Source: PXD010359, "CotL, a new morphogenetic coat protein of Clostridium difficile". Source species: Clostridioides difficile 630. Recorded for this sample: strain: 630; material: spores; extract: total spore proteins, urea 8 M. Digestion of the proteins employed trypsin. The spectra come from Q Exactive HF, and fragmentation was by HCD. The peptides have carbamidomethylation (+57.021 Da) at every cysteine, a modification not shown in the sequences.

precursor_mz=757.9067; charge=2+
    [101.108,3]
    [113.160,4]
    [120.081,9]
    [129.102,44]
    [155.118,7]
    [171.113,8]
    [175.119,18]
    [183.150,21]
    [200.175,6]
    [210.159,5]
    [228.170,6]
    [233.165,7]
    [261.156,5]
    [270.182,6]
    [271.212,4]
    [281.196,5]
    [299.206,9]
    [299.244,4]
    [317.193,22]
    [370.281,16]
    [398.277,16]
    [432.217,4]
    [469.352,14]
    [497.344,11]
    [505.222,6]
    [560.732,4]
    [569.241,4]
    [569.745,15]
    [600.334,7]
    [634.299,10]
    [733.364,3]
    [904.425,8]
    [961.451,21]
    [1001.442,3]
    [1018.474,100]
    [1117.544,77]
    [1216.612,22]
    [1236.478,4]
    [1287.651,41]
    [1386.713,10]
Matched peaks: 1018.474 y11, 1117.544 y12, 1287.651 y14, 317.193 y3, 1216.612 y13, 961.451 y10, 175.119 y1, 398.277 b4, 370.281 a4, 469.352 a5, 497.344 b5, 634.299 y6, 1386.713 y15, 299.206 b3, 904.425 y9, 171.113 VA internal, 270.182 VAV internal, 228.170 b2, 200.175 a2, 210.159 b2-18, 281.196 b3-18, 271.212 a3, 432.217 y4, 1001.442 y11-17, 733.364 y7, 101.108 a1
First choice: KVAVVGGGNVAMDAAR, 99%
PTMs: none; Formula: C63H111N21O20S; Monoisotopic mass: 1513.8035 Da; Precursor mass error: -3.1 ppm; Share of listed intensity explained: 76%; Cleavages seen: 12 of 15; Neutral mass: 1513.799 Da